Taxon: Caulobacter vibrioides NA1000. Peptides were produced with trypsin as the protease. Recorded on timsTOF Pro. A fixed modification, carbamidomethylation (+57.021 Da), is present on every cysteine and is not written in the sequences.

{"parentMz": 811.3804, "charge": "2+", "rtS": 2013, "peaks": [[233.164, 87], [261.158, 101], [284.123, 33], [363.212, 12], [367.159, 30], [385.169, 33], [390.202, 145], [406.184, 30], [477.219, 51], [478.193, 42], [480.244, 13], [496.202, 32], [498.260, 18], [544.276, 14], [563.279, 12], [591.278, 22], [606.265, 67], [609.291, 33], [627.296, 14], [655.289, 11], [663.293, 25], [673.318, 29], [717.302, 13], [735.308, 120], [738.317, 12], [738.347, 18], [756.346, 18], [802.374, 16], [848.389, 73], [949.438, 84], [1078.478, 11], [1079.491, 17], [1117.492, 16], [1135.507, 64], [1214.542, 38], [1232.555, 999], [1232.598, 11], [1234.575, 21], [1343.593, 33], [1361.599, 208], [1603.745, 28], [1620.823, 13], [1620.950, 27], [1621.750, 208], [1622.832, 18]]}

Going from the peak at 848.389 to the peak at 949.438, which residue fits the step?
Gap 101.049: threonine (T), residue mass 101.048.

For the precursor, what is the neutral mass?
Neutral mass: 1620.746 Da; formula: (m/z − 1.00728) × 2.

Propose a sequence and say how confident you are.
FIEPGETIEEACAR
Confidence in the match: firm, 99%

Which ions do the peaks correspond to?
233.164 a2, 261.158 b2, 284.123 int. EPG, 385.169 int. PGET, 390.202 b3, 406.184 y3, 477.219 y4, 544.276 b5, 606.265 y5, 627.296 int. PGETIE, 673.318 b6, 717.302 y6-H2O, 735.308 y6, 756.346 b7-H2O, 802.374 precursor-H2O²⁺, 848.389 y7, 949.438 y8, 1078.478 y9, 1117.492 y10-H2O, 1135.507 y10, 1214.542 y11-H2O, 1232.555 y11, 1343.593 y12-H2O, 1361.599 y12, 1621.750 precursor